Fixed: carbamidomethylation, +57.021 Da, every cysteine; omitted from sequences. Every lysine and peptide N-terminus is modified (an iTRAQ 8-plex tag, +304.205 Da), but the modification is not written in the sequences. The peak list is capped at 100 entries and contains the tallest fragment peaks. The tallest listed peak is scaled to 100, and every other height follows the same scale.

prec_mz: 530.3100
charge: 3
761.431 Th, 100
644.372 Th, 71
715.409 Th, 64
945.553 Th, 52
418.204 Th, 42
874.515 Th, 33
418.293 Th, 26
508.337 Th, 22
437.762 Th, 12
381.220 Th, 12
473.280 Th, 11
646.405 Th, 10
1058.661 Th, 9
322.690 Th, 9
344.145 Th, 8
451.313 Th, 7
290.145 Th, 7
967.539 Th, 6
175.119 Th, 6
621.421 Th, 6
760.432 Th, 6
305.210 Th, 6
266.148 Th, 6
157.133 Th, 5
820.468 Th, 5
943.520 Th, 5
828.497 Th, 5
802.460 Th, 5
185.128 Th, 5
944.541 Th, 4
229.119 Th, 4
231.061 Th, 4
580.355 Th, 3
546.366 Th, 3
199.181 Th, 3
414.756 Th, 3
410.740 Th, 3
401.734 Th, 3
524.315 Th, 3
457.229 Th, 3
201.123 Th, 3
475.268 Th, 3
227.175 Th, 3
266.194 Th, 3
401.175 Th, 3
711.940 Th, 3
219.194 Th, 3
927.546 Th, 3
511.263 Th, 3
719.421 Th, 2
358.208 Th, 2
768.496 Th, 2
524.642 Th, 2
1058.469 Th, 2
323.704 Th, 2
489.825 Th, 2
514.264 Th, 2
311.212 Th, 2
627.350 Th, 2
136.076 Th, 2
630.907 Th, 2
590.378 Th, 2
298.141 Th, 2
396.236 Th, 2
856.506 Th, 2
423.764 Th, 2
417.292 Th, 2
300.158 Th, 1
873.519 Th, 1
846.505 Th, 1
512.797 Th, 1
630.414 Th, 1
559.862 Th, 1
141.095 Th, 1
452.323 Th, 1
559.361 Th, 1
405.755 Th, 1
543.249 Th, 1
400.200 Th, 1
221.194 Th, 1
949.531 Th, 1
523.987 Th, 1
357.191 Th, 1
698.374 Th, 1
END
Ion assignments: 175.119 y1 +R; 290.145 y2 +D; 418.204 y3 +Q; 266.148 y4 2+ +L; 644.372 y5 +L; 322.690 y5 2+; 715.409 y6 +A; 358.208 y6 2+; 828.497 y7 +L; 414.756 y7 2+; 943.520 y8 +D; 418.293 b1 +L; 646.405 b3 +LD; 761.431 b4 +D; 874.515 b5 +L; 945.553 b6 +A; 401.175 y3-NH3; 514.264 y4-NH3; 627.350 y5-NH3; 698.374 y6-NH3; 856.506 b5-H2O; 927.546 b6-H2O; 524.315 prec-H2O 3+; 524.642 prec-NH3 3+; 157.133 internal LA-CO; 185.128 internal LA; 199.181 internal LL-CO; 201.123 internal LD-CO; 227.175 internal LL; 229.119 internal LD; 231.061 internal DD; 344.145 internal LDD; 457.229 internal LDDL; 305.210 intact tag
Possible peptides: {"LLDDLALLQDR": "99%"}
Modified residues: only the fixed ones; Molecular formula: C63[13C]7H121N18[15N]O22; Precursor error: -3.6 ppm; Share of listed intensity explained: 74%; Bond coverage: 9 of 10; From protein: Uncharacterized protein (PHATRDRAFT_47084, B7G2E0); Precursor neutral mass: 1587.908 Da

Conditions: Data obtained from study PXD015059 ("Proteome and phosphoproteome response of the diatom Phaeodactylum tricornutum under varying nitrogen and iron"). Derived from Phaeodactylum tricornutum. The sample: material: cells. The peptides result from digestion with trypsin. What were the spectra measured on? LTQ Orbitrap Velos.